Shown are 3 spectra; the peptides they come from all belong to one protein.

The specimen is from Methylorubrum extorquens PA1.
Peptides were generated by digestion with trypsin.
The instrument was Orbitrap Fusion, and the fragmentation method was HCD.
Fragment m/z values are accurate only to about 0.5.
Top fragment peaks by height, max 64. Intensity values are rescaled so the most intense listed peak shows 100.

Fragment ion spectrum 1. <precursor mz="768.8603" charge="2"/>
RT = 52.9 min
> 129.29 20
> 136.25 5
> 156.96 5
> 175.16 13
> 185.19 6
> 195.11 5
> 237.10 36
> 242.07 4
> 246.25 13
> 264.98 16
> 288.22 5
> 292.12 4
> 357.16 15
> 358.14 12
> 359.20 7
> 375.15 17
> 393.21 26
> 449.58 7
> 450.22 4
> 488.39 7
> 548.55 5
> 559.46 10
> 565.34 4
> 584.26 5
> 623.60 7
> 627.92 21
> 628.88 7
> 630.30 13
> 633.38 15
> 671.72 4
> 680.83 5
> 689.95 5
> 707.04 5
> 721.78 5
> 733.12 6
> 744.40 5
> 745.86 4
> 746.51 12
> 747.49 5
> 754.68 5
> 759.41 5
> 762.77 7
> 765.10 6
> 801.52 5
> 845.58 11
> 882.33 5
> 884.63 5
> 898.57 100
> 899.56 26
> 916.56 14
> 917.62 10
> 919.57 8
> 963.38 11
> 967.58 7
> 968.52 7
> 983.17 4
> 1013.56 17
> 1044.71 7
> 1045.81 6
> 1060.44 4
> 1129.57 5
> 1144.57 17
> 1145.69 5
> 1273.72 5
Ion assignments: 175.16 (y1 +R), 288.22 (y2 +L), 488.39 (y4 +EA), 559.46 (y5 +A), 630.30 (y6 +A), 744.40 (y7 +N), 801.52 (y8 +G), 898.57 (y9 +P), 1013.56 (y10 +D), 1144.57 (y11 +M), 264.98 (b2 +TY), 393.21 (b3 +Q), 627.92 (y12-H2O++), 375.15 (b3-H2O), 237.10 (a2), 136.25 (Y immonium), 899.56 (y9 isotope), 1145.69 (y11 isotope)
Call: TYQMDPGNAAEALR - 99%

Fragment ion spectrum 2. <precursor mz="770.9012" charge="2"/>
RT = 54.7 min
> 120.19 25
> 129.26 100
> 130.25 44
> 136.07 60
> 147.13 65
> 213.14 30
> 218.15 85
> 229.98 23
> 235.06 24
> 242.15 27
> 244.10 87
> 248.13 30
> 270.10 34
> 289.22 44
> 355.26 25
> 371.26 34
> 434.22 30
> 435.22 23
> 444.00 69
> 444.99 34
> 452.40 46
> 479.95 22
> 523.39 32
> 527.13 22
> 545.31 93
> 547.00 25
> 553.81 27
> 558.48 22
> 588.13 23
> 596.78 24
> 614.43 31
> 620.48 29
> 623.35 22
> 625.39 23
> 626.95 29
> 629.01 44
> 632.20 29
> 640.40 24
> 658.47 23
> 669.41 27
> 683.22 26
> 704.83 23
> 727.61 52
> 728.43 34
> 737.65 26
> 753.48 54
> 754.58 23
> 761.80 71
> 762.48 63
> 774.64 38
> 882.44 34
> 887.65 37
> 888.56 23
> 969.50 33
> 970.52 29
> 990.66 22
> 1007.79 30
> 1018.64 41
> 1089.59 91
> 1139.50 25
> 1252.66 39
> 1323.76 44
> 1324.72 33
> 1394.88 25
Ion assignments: 147.13 (y1 +K), 218.15 (y2 +A), 289.22 (y3 +A), 452.40 (y4 +Y), 523.39 (y5 +A), 129.26 (b2 +AG), 774.64 (b7), 887.65 (b8 +I), 1018.64 (b9 +M), 1089.59 (b10 +A), 1252.66 (b11 +Y), 626.95 (b11++), 1323.76 (b12 +A), 1394.88 (b13 +A), 434.22 (y4-H2O), 248.13 (a3), 990.66 (a9), 761.80 (precursor-H2O++), 120.19 (F immonium), 136.07 (Y immonium), 888.56 (b8 isotope), 1324.72 (b12 isotope)
Call: AGFRDVQIMAYAAK - 99%

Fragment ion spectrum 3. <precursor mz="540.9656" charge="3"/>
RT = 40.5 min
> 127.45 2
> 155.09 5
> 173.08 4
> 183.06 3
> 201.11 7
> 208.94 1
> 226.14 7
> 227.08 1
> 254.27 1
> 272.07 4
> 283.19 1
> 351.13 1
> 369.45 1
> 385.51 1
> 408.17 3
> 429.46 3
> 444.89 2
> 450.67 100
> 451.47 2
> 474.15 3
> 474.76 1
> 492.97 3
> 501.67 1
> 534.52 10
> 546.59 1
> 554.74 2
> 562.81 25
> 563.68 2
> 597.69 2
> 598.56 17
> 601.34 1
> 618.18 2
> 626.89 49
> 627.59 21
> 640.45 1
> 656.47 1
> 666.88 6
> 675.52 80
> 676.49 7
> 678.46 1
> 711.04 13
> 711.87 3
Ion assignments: 429.46 (y7++), 534.52 (y9++ +PL), 562.81 (y10++ +G), 598.56 (y11++ +A), 626.89 (y12++ +G), 450.67 (y13+++ +P), 711.04 (y14++ +A), 201.11 (b2 +EA), 183.06 (b2-H2O), 408.17 (b5-H2O), 173.08 (a2), 675.52 (y13++ or b14++)
Call: EAAPGAGPLSLTQRPR - 99%

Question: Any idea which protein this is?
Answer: Delta-aminolevulinic acid dehydratase (hemB, A0AAX3WFN2).

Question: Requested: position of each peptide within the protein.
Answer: EAAPGAGPLSLTQRPR (16-31), AGFRDVQIMAYAAK (206-219), TYQMDPGNAAEALR (244-257).

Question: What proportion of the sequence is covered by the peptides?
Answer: Sequence coverage: 44/351 residues, 13%.